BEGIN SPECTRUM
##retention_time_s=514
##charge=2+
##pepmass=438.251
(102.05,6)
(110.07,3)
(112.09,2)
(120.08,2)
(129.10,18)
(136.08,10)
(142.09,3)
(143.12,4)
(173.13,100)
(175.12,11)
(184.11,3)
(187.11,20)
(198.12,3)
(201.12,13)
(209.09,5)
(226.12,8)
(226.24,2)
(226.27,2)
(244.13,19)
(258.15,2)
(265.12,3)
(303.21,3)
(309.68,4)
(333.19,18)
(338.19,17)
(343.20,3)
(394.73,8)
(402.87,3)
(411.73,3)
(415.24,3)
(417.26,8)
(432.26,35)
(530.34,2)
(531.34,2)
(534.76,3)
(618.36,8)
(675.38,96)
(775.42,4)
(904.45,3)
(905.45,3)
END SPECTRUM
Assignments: 112.09 [imm R-17] | 173.13 [a2] | 175.12 [y1] | 201.12 [b2] | 244.13 [int GK(cm)] | 309.68 [y5^2] | 333.19 [y3] | 338.19 [y6^2] | 343.20 [int GK(cm)V] | 394.73 [y7^2] | 432.26 [y4] | 618.36 [y5] | 675.38 [y6]
Proposed sequence: SLGK(cm)VGTR (0.75); else none of these (0.25)

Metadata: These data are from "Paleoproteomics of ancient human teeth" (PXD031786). Sample from Homo sapiens. Proteins briefly migrated on SDS-PAGE, excised as a single band, cysteines alkylated, trypsin digested; label-free shotgun LC-MS/MS on an Orbitrap Exploris 480. Experimental condition: material: ancient tooth. Protein cleavage by trypsin. Instrument = Orbitrap Exploris 480.